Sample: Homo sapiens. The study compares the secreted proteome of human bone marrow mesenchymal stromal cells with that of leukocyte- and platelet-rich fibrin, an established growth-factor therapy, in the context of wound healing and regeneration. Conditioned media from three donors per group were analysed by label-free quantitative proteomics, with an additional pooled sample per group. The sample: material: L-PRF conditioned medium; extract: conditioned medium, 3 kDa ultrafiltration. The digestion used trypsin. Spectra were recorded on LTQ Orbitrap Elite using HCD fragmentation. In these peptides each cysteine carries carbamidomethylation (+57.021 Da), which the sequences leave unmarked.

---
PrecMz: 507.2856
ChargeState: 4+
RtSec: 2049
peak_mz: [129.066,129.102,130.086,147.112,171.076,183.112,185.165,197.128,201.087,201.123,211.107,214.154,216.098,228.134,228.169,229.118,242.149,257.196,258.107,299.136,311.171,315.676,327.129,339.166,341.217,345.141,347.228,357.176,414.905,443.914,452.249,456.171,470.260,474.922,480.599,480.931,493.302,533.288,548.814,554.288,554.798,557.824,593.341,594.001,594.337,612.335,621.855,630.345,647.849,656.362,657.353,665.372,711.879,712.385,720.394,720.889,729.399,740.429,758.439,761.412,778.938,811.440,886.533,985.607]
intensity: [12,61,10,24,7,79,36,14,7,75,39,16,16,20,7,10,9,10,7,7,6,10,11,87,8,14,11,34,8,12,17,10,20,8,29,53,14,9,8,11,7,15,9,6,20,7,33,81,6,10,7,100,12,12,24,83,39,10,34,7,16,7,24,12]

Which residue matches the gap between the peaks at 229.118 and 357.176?
The separation is 128.058, consistent with glutamine (Q) at residue mass 128.059.

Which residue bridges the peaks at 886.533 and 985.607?
The observed gap, 99.074, agrees with the residue mass of valine (V), 99.068.

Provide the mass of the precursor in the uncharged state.
By the relation M = (m/z − 1.00728) × 4, M is 2025.113 Da.

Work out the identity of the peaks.
| m/z | ion |
|---|---|
| 147.112 | y1 +K |
| 347.228 | y3 +SL |
| 533.288 | y5 +GE |
| 630.345 | y6 +P |
| 315.676 | y6++ |
| 758.439 | y7 +K |
| 886.533 | y8 +K |
| 985.607 | y9 +V |
| 493.302 | y9++ |
| 557.824 | y10++ +E |
| 593.341 | y11++ +A |
| 621.855 | y12++ +G |
| 414.905 | y12+++ |
| 665.372 | y13++ +S |
| 443.914 | y13+++ |
| 729.399 | y14++ +Q |
| 778.938 | y15++ +V |
| 229.118 | b2 +EV |
| 357.176 | b3 +Q |
| 470.260 | b4 +L |
| 129.102 | y1-H2O |
| 130.086 | y1-NH3 |
| 612.335 | y6-H2O |
| 740.429 | y7-H2O |
| 548.814 | y10-H2O++ |
| 656.362 | y13-H2O++ |
| 720.394 | y14-H2O++ |
| 720.889 | y14-NH3++ |
| 211.107 | b2-H2O |
| 339.166 | b3-H2O |
| 452.249 | b4-H2O |
| 201.123 | a2 |
| 129.066 | int. GA |
| 201.087 | int. AE |
| 214.154 | int. QL-CO |
| 216.098 | int. QS |
| 228.134 | int. VQ |
| 228.169 | int. VK |
| 242.149 | int. QL |
| 257.196 | int. KK |
| 258.107 | int. GAE |
| 341.217 | int. VQL |
| 345.141 | int. SGAE |

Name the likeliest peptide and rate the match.
EVQLVQSGAEVKKPGESLK
Probability correct: 0.99

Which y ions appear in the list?
y1, y3, y5, y6, y7, y8, y9, y10, y11, y12, y13, y14 and y15.

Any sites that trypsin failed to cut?
Cleavage did not occur after K12; the total is 1.

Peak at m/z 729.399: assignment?
The peak at m/z 729.399 is y14++: the last 14 residues (QSGAEVKKPGESLK), charge 2+.

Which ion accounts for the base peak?
It is y13++ at m/z 665.372: the last 13 residues (SGAEVKKPGESLK), charge 2+.